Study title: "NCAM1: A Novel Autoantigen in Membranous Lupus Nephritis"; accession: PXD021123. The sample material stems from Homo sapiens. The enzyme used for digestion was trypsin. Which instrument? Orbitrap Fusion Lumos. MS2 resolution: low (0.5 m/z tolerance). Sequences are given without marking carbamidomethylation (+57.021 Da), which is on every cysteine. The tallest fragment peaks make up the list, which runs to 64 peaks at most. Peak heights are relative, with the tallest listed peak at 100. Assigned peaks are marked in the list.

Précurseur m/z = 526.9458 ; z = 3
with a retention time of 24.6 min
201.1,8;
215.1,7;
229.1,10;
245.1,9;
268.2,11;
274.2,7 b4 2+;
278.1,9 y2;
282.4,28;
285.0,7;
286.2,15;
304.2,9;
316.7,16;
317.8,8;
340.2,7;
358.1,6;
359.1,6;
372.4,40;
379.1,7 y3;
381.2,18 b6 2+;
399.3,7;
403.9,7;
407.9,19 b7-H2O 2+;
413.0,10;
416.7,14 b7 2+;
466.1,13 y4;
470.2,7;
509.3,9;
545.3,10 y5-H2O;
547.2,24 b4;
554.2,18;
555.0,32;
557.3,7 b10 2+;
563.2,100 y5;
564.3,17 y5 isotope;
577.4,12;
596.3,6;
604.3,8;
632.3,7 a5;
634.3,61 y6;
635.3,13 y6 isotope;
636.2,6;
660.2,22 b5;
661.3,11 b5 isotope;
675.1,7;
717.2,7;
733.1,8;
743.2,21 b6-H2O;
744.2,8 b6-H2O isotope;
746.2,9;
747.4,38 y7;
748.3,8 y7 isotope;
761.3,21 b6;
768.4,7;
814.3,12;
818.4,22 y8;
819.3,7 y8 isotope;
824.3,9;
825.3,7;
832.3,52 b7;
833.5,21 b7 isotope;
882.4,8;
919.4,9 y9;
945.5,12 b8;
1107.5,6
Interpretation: M[Oxidation]QK[Methyl]EITALAPSTMK
Est. probability: 0.65
Could also be: M[Oxidation]QKE[Methyl]ITALAPSTMK, probability 0.25
Too few site-determining ions to place the modification firmly.
Measured neutral mass: 1577.816 Da